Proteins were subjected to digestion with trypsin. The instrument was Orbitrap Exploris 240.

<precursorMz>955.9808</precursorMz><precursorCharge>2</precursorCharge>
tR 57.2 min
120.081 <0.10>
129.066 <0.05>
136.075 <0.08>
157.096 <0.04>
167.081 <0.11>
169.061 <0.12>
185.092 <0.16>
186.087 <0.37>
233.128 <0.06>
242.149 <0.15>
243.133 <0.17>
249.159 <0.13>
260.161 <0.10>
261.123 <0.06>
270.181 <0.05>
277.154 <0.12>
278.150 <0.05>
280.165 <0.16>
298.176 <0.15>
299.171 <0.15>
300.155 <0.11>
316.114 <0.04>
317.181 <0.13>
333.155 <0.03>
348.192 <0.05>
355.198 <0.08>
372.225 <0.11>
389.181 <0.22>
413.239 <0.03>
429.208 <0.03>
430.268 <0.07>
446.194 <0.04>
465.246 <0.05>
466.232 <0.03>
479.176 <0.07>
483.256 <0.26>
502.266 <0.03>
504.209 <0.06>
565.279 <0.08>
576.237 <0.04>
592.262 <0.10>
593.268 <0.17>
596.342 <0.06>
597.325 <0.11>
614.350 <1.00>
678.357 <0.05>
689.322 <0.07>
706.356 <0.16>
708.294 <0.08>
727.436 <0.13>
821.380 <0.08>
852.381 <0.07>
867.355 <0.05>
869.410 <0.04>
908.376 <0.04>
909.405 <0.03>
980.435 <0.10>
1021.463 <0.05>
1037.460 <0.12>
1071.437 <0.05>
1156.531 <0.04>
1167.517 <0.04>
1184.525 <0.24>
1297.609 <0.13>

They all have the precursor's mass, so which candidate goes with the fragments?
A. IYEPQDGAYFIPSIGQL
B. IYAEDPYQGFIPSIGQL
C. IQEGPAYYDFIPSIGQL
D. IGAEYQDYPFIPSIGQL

The answer is B, IYAEDPYQGFIPSIGQL. Matched b and y ions stand at 9 for A, 14 for B, 9 for C and 9 for D.

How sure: 0.99
Assignments: 260.161 y2+; 317.181 y3+; 430.268 y4+; 614.350 y6+; 727.436 y7+; 277.154 b2+; 348.192 b3+; 592.262 b5+; 689.322 b6+; 852.381 b7+; 980.435 b8+; 1037.460 b9+; 1184.525 b10+; 1297.609 b11+; 242.149 y2-H2O+; 243.133 y2-NH3+; 299.171 y3-H2O+; 300.155 y3-NH3+; 413.239 y4-NH3+; 596.342 y6-H2O+; 597.325 y6-NH3+; 249.159 a2+; 1156.531 a10+; 157.096 int(PS-CO); 167.081 int(PS-H2O); 185.092 int(PS); 186.087 int(QG); 233.128 int(PY-CO); 261.123 int(PY); 280.165 int(IPS-H2O); 298.176 int(IPS); 316.114 int(AED); 333.155 int(QGF); 355.198 int(PSIG); 389.181 int(PYQ); 479.176 int(YAED); 483.256 int(PSIGQ); 504.209 int(DPYQ); 593.268 int(PYQGF); 706.356 int(PYQGFI); 120.081 F immonium; 136.075 Y immonium